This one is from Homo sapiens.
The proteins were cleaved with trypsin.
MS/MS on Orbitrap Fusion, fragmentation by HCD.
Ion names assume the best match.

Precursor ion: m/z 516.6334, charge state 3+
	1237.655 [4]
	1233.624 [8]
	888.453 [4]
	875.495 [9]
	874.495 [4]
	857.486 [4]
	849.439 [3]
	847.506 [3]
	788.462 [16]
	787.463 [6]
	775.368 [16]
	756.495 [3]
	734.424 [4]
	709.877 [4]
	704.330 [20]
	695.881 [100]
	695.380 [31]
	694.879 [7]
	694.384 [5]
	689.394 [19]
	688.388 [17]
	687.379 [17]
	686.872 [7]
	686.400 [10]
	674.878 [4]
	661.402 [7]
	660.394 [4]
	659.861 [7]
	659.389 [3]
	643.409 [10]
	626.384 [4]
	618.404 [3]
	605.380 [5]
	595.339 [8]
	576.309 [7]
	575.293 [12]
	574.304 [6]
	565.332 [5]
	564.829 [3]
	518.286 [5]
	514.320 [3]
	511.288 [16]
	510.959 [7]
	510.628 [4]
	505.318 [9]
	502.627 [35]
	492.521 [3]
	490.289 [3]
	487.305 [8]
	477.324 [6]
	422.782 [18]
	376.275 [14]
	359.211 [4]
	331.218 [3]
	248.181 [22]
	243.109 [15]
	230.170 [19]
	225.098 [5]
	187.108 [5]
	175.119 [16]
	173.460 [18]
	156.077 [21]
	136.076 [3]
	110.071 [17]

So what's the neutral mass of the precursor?
Multiplying (m/z − 1.00728) by 3 gives a neutral mass of 1546.878 Da.

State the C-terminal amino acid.
Residue: arginine (R).

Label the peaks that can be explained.
175.119 = y1, 422.782 = y5^2, 487.305 = y6^2, 595.339 = y8^2, 359.211 = b1, 575.293 = b3, 704.330 = b4, 775.368 = b5, 888.453 = b6, 687.379 = b8^2, 643.409 = y3-NH3, 756.495 = y4-NH3, 331.218 = a1, 510.628 = parent-H2O^3, 510.959 = parent-NH3^3, 230.170 = cleaved tag

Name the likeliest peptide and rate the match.
(+229.16)-ESEEALQK(+229.16)R
Probability correct: 98%

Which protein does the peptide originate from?
Ribosome-binding protein 1 (RRBP1, Q9P2E9), residues 875 to 883.

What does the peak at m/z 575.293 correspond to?
For m/z 575.293, the assignment is b3: the first 3 residues (ESE), charge 1+.

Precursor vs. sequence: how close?
The calculated m/z comes out at 516.6313, for an error of +4.1 ppm.